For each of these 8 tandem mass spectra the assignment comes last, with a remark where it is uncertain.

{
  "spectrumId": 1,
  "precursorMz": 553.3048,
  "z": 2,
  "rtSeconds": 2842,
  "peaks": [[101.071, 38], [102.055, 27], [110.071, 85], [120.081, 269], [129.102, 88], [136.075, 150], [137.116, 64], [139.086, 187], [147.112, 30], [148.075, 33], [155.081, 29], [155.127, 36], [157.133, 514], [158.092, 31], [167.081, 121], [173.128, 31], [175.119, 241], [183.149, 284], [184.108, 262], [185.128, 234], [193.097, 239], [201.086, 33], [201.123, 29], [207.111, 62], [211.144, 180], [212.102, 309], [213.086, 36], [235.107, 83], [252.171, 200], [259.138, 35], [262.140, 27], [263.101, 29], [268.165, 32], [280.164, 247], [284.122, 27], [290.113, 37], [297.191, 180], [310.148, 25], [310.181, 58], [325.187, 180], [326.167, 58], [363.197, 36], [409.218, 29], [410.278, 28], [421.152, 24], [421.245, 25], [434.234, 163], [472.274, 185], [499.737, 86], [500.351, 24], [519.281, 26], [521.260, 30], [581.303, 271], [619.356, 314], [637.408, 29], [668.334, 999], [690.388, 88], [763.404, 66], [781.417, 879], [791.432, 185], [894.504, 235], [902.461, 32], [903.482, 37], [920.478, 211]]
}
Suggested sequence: [Carbamidomethyl]-GPILSFASTR [more likely than not]
Observed mass: 1104.595 Da
Peak assignments: imm. F (120.081), y1-NH3 (158.092), int(LS-CO) (173.128), y1 (175.119), int(PI-CO) (183.149), a2 (184.108), int(LS) (201.123), int(SF-CO) (207.111), int(PI) (211.144), b2 (212.102), int(SF) (235.107), y2-NH3 (259.138), a3 (297.191), b3 (325.187), y3 (363.197), y4 (434.234), y5 (581.303), y6 (668.334), y7-H2O (763.404), y7 (781.417), y8 (894.504)

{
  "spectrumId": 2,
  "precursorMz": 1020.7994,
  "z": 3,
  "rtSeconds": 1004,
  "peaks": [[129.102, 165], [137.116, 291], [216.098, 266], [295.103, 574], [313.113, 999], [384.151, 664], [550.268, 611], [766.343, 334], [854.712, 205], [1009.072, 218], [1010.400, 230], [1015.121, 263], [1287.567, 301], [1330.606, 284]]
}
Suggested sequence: QSNASSDVEVEEK[Label:13C(6)15N(2)]ETSVSK[Label:13C(6)15N(2)]EDTDHEEK[Label:13C(6)15N(2)] [about even]
Observed mass: 3059.376 Da
Peak assignments: y1-H2O (137.116), b2 (216.098), b3-NH3 (313.113), b4-NH3 (384.151), y4 (550.268), y6 (766.343), p-NH3^3 (1015.121), y23^2 (1330.606)

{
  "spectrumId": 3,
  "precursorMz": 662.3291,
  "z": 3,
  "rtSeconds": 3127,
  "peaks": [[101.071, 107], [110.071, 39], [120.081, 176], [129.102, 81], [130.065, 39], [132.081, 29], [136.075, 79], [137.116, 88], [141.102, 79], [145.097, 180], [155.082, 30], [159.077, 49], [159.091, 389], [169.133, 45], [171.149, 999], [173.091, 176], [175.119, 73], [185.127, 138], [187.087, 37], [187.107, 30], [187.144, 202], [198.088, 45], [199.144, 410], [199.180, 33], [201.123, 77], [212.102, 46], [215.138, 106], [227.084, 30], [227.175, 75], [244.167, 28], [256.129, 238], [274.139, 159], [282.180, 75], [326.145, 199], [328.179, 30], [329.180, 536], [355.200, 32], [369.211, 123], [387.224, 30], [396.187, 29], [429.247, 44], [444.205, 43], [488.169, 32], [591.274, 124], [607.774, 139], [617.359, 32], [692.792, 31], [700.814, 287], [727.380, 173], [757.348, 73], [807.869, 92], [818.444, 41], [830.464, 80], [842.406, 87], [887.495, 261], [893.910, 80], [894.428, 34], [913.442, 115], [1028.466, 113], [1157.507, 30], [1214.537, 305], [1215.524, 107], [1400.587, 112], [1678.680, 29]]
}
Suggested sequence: VVTATLWGEDADK[Label:13C(6)15N(2)]FDGSR[Label:13C(6)15N(4)] [almost certain]
Error: -0.1 ppm
Matched intensity: 73%
Observed mass: 1983.965 Da
Peak assignments: imm. F (120.081), int(TA-CO) (145.097), int(TA-H2O) (155.082), imm. W (159.091), a2 (171.149), int(TA) (173.091), y1 (185.127), int(TL-CO) (187.144), b2 (199.144), int(VT) (201.123), int(TL) (215.138), int(TAT-H2O) (256.129), int(TAT) (274.139), b3-H2O (282.180), y3 (329.180), int(TATL) (387.224), y4 (444.205), y5 (591.274), y11^2 (607.774), y12^2 (700.814), y6 (727.380), y13^2 (757.348), y14^2 (807.869), y7 (842.406), y16^2 (893.910), y8 (913.442), y9 (1028.466), y10 (1157.507), y11 (1214.537), y12 (1400.587)

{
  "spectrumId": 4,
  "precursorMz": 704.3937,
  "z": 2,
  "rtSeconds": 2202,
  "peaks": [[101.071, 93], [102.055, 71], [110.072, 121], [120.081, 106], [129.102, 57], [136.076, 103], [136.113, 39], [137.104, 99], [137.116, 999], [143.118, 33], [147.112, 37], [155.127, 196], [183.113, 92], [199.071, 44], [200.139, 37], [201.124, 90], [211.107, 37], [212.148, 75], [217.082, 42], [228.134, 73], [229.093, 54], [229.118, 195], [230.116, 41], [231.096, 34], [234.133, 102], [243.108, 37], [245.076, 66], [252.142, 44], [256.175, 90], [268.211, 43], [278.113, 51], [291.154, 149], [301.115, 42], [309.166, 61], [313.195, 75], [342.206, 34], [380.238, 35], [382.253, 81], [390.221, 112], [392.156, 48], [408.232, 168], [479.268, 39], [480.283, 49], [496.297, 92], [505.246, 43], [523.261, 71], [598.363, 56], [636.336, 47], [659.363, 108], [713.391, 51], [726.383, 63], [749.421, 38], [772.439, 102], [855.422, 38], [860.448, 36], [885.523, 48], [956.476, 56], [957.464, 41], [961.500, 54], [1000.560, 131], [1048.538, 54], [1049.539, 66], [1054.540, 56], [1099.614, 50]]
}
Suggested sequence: GDK[Label:13C(6)15N(2)]VDILYNNIK[Label:13C(6)15N(2)] [almost certain]
Error: -0.8 ppm
Matched intensity: 51%
Observed mass: 1406.773 Da
Peak assignments: imm. Y (136.076), y1-H2O (137.116), y1 (155.127), y2 (268.211), b3-H2O (291.154), b3 (309.166), a4 (380.238), y3 (382.253), b4-H2O (390.221), int(YNN) (392.156), b4 (408.232), y4-NH3 (479.268), y4 (496.297), b5-H2O (505.246), b5 (523.261), b6 (636.336), y5 (659.363), b7 (749.421), y6 (772.439), y7 (885.523), y8 (1000.560), y9 (1099.614)

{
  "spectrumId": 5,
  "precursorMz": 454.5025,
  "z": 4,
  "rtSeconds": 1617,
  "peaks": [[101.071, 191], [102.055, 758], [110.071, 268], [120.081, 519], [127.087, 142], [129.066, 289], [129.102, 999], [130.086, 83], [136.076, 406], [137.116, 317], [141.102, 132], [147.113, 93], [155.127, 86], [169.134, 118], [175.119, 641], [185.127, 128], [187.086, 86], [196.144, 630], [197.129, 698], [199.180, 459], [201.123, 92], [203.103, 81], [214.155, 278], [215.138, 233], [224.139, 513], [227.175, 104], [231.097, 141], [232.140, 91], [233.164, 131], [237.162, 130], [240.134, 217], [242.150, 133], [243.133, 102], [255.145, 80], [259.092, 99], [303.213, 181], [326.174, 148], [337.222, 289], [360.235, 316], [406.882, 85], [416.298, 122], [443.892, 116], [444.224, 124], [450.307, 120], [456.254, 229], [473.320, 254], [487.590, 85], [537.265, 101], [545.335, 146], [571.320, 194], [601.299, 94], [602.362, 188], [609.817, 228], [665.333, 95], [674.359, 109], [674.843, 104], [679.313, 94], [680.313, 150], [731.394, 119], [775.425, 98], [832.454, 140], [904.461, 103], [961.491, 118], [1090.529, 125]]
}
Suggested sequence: QIILEKEETEELK[Carbamidomethyl]R [about even] or QIILEKEETEE[Carbamidomethyl]LKR [less likely] or QIILEKEETE[Carbamidomethyl]ELKR [less likely]
Observed mass: 1813.981 Da
Peak assignments (first sequence): a1 (101.071), imm. E (102.055), y1 (175.119), a2 (214.155), b2-H2O (224.139), y3^2 (237.162), b2 (242.150), b3-H2O (337.222), y2 (360.235), y9^3 (406.882), b4-H2O (450.307), y3 (473.320), y11^3 (487.590), y8-NH3^2 (537.265), y9-NH3^2 (601.299), y4 (602.362), y9^2 (609.817), y10-H2O^2 (665.333), y5 (731.394), y6 (832.454), y7 (961.491), y8 (1090.529)

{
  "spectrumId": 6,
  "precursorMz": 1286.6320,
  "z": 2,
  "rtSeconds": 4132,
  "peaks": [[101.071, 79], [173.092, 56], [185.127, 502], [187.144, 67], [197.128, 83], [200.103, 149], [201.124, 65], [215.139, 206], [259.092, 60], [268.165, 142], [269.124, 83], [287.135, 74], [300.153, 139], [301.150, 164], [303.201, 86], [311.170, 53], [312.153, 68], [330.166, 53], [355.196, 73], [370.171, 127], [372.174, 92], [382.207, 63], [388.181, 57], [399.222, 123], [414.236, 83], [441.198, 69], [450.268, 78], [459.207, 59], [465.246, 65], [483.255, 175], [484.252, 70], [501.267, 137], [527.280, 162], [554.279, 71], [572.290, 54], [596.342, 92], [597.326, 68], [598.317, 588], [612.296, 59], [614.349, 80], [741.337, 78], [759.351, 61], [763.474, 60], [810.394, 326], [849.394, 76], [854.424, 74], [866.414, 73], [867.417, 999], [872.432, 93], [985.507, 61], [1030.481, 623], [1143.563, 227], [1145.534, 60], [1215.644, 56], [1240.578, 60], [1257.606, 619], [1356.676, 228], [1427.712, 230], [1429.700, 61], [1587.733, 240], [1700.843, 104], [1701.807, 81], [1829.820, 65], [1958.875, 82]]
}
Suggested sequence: ITAQSIEELC[Carbamidomethyl]AVNLYGPDAQVDR[Label:13C(6)15N(4)] [almost certain]
Error: -0.8 ppm
Matched intensity: 81%
Observed mass: 2571.249 Da
Peak assignments: imm. Q (101.071), int(TA) (173.092), y1 (185.127), a2 (187.144), b2-H2O (197.128), int(AQ) (200.103), int(SI) (201.124), b2 (215.139), int(EE) (259.092), b3-H2O (268.165), int(AQS-H2O) (269.124), int(AQS) (287.135), y2 (300.153), int(TAQ) (301.150), int(SIE-H2O) (312.153), int(SIE) (330.166), int(IEE) (372.174), int(TAQS) (388.181), y3 (399.222), b4 (414.236), int(SIEE) (459.207), b5-H2O (483.255), b5 (501.267), y4 (527.280), b6-H2O (596.342), b6-NH3 (597.326), y5 (598.317), b6 (614.349), y7 (810.394), b8-H2O (854.424), y8 (867.417), b8 (872.432), y9 (1030.481), y10 (1143.563), y11-NH3 (1240.578), y11 (1257.606), y12 (1356.676), y13 (1427.712), b13 (1429.700), y14 (1587.733)

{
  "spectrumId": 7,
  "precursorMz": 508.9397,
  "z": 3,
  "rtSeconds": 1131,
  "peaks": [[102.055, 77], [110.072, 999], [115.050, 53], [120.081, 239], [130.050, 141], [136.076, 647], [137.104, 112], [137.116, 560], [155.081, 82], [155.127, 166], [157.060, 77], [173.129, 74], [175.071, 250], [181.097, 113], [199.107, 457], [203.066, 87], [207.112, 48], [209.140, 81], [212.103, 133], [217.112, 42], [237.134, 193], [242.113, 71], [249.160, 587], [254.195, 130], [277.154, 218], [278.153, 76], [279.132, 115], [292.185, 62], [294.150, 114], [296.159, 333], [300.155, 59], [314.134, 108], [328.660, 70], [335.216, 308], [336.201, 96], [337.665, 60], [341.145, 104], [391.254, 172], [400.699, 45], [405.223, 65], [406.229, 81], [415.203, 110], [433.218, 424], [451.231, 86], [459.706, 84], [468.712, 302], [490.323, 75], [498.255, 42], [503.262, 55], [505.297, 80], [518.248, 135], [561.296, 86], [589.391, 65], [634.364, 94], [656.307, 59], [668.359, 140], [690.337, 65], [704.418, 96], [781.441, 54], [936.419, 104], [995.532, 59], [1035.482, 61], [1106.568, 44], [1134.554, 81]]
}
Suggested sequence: ER[Label:13C(6)15N(4)]HPGSFDVVHVK[Label:13C(6)15N(2)] [almost certain]
Error: +0.6 ppm
Matched intensity: 55%
Observed mass: 1523.797 Da
Peak assignments: a1 (102.055), imm. H (110.072), imm. F (120.081), y1-H2O (137.116), int(PG) (155.081), y1 (155.127), int(VH-CO) (209.140), b3^2 (217.112), int(VH) (237.134), int(PGS) (242.113), y2 (254.195), b2-NH3 (279.132), b5^2 (294.150), b2 (296.159), b6-H2O^2 (328.660), int(VVH) (336.201), b6^2 (337.665), y3 (391.254), a3 (405.223), b3-H2O (415.203), b3 (433.218), int(DVVH) (451.231), b8-H2O^2 (459.706), b8^2 (468.712), y4 (490.323), p-NH3^3 (503.262), b9^2 (518.248), y5 (589.391), b6-H2O (656.307), y6 (704.418), b8 (936.419), y9 (995.532), b9 (1035.482), b10 (1134.554)

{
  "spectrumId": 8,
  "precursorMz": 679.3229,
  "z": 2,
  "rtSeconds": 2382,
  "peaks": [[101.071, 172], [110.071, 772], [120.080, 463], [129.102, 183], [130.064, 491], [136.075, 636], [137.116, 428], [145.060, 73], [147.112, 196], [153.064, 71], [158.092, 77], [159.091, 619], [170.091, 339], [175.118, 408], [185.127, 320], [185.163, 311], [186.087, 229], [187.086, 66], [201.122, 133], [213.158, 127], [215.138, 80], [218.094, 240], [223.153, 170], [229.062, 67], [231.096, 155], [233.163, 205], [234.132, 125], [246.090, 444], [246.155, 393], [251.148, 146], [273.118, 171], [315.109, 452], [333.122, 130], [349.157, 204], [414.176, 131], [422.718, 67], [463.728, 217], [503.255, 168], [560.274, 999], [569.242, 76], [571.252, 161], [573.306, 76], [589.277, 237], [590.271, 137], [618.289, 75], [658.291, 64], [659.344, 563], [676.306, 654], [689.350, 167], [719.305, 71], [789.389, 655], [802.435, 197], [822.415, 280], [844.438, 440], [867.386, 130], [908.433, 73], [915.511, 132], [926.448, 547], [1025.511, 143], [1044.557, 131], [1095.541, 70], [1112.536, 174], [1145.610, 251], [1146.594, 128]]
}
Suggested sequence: NMSVHLSPC[Carbamidomethyl]FR[Label:13C(6)15N(4)] [almost certain]
Error: +0.5 ppm
Matched intensity: 36%
Observed mass: 1356.631 Da
Peak assignments: imm. H (110.071), imm. F (120.080), y1 (185.127), a2 (218.094), b2-NH3 (229.062), b2 (246.090), b3-H2O (315.109), b3 (333.122), b4-H2O (414.176), y7^2 (463.728), b5 (569.242), y4 (589.277), y5-H2O (658.291), y5 (676.306), y6 (789.389), y7-H2O (908.433), y7 (926.448), y8 (1025.511), y9-NH3 (1095.541), y9 (1112.536)

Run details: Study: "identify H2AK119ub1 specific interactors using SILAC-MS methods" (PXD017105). The sample material stems from Homo sapiens. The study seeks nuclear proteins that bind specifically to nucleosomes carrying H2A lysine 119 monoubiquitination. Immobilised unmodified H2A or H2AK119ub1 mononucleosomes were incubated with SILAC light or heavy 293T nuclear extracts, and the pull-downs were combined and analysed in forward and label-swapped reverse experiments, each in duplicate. SILAC-labelled 293T nuclear extract; pull-down with biotinylated H2A or H2AK119ub1 mononucleosomes on streptavidin beads; light and heavy eluates combined, in-gel digested; nano-LC-MS/MS on Easy nLC 1000 with Q Exactive. Conditions of this sample: strain: HEK293T; material: nuclear extract pull-down; extract: mononucleosome pull-down, in-gel digest; bait: H2AK119ub1 mononucleosome and unmodified H2A mononucleosome mixed. The proteins had been digested by trypsin. Tandem mass spectra were obtained on Q Exactive by means of HCD fragmentation.